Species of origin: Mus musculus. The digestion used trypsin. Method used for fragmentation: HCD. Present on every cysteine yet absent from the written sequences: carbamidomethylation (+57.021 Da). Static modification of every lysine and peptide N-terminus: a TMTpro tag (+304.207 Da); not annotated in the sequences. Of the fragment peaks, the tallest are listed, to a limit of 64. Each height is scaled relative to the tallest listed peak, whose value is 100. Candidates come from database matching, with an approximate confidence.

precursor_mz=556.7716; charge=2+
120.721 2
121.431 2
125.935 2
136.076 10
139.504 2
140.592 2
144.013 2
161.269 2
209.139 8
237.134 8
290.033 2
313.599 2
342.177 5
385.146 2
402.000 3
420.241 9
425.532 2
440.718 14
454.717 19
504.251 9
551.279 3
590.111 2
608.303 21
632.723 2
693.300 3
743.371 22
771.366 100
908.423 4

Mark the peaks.
y3 = 342.177, y6 = 693.300, b1 = 420.241, b2 = 551.279, b3 = 608.303, b4 = 771.366, b5 = 908.423, b5^2+ = 454.717, b6^2+ = 504.251, a4 = 743.371, internal HV-CO = 209.139, internal HV = 237.134, immonium Y = 136.076

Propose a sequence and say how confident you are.
  DMGYHVS - 0.99